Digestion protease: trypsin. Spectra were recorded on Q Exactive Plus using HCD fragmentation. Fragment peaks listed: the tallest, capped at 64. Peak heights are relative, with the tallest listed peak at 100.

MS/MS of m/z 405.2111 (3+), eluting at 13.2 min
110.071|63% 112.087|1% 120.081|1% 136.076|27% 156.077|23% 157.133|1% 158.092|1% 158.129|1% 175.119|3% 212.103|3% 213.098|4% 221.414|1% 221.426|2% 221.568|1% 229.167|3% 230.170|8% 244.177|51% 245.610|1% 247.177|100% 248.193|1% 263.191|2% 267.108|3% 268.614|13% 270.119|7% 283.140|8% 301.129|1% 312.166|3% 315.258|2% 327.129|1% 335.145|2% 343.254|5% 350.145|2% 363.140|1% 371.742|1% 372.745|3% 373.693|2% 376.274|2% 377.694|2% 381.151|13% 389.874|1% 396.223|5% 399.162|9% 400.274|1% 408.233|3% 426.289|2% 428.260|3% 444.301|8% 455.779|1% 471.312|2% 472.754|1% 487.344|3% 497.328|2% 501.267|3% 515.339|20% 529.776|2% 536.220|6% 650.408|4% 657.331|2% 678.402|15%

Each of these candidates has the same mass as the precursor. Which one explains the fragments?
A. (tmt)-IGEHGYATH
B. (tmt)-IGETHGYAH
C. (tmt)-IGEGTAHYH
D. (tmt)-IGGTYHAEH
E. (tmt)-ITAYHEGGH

E fits best.

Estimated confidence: confident
Assigned peaks: y1 = 156.08, y2 = 213.10, y3 = 270.12, y4 = 399.16, y5 = 536.22, y5++ = 268.61, y6++ = 350.15, b1 = 343.25, b2 = 444.30, b3 = 515.34, b4 = 678.40, b5++ = 408.23, b6++ = 472.75, b7++ = 501.27, b8++ = 529.78, y4-H2O = 381.15, b2-H2O = 426.29, b3-H2O = 497.33, a1 = 315.26, a3 = 487.34, a4 = 650.41, int(HE) = 267.11, int(YH) = 301.13, imm(H) = 110.07, imm(Y) = 136.08, whole tag = 230.17